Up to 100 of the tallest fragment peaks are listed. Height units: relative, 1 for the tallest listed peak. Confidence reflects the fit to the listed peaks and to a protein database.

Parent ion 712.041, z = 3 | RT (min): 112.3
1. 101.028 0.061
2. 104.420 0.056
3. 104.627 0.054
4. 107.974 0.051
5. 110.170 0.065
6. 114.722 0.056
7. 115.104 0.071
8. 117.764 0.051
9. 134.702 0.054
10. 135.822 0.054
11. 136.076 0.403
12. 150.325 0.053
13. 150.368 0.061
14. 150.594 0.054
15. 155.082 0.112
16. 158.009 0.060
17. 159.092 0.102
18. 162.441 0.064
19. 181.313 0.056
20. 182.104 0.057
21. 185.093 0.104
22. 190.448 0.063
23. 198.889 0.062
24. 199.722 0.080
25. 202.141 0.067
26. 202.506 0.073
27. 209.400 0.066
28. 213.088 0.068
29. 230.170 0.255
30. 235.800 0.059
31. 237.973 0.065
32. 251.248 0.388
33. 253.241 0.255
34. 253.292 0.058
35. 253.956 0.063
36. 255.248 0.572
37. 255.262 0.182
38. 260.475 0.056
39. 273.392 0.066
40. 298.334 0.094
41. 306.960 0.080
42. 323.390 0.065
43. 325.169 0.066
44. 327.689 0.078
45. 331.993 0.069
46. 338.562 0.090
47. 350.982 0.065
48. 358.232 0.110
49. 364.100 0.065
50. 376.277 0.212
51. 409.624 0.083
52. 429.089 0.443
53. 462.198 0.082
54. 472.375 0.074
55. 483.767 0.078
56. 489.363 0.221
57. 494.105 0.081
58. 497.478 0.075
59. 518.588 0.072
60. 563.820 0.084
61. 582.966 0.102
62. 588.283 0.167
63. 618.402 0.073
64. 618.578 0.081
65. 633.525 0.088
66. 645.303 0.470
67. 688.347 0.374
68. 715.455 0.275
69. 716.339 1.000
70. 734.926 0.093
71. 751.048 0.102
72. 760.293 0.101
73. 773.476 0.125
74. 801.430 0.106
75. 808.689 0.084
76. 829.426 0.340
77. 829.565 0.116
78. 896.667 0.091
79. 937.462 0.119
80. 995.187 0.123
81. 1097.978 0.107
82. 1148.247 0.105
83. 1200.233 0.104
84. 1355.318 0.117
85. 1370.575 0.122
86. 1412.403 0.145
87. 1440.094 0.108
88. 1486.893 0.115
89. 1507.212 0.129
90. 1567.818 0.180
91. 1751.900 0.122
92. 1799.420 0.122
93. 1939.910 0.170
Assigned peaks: 136.08 = immonium Y | 230.17 = cleaved tag | 358.23 = y4 2+ | 376.28 = y1 | 489.36 = y2 | 588.28 = b3 | 618.40 = y3 | 645.30 = b4 | 688.35 = a5 | 715.46 = y4 | 716.34 = b5 | 801.43 = a6 | 829.43 = b6
Sequence: [TMT6plex]-DNEGALYPDGTGPELK[TMT6plex]
Est. probability: 0.99
Other contenders: -
Modifications: a TMT 6/10/11-plex tag on the N-terminus and a TMT 6/10/11-plex tag on K16
Chemical formula: C88[13C]8H150N20[15N]2O32
Calculated mass: 2133.0996 Da
Backbone bonds with an ion: 8 of 15
From protein: ferroxidase (A0A3Q2CWC1)
Organism: Cyprinodon variegatus
Neutral mass: 2133.101 Da
Residues whose order the peaks leave open: D1-E3, Y7-G12

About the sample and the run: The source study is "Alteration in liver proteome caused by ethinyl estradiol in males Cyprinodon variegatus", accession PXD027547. The sample under study is from Cyprinodon variegatus. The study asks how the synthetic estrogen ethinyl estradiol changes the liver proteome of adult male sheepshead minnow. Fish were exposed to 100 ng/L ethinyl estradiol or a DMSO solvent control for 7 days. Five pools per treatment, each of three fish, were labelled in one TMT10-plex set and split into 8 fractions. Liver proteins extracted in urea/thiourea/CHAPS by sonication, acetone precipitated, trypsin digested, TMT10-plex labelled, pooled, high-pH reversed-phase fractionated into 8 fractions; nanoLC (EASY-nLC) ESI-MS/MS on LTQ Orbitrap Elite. Conditions of this sample: run type: fraction series; material: liver; sex: male; TMT mix: 5 ethinyl estradiol 100 ng/L pools and 5 solvent control (DMSO) pools; time: 7 days exposure. The proteins were cleaved with trypsin. The mass spectrometer was LTQ Orbitrap Elite.